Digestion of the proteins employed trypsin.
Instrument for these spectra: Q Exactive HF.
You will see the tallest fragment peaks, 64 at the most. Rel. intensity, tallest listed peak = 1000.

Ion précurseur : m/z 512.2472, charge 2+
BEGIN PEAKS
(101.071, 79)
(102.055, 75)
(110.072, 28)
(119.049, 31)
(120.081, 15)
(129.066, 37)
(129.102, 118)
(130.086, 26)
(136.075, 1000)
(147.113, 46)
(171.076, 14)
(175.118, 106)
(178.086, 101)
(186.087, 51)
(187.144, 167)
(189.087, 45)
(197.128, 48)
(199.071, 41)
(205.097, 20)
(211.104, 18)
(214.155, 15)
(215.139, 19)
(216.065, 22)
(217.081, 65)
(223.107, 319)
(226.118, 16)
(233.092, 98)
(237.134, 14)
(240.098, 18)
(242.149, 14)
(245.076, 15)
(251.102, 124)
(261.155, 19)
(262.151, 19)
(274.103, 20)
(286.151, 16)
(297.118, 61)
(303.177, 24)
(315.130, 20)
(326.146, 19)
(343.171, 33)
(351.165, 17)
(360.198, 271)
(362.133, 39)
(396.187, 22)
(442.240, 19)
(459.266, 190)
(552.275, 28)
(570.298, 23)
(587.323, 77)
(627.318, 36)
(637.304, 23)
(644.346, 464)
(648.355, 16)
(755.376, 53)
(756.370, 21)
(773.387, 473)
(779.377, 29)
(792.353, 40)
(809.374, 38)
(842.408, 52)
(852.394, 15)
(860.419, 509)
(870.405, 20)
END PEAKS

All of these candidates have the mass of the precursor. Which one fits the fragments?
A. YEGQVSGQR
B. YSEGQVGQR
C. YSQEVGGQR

YSEGQVGQR, listed as B.

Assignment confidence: 99%
Labelled peaks: 101.071: Imm-Q | 102.055: Imm-E | 136.075: Imm-Y | 175.118: y1 | 186.087: int GQ | 189.087: int SE-CO | 199.071: int SE-H2O | 217.081: int SE | 223.107: a2 | 233.092: b2-H2O | 251.102: b2 | 274.103: int SEG | 286.151: y2-NH3 | 297.118: int EGQ-H2O | 303.177: y2 | 315.130: int EGQ | 343.171: y3-NH3 | 360.198: y3 | 362.133: b3-H2O | 442.240: y4-NH3 | 459.266: y4 | 570.298: y5-NH3 | 587.323: y5 | 627.318: y6-NH3 | 644.346: y6 | 755.376: y7-H2O | 773.387: y7 | 842.408: y8-H2O | 860.419: y8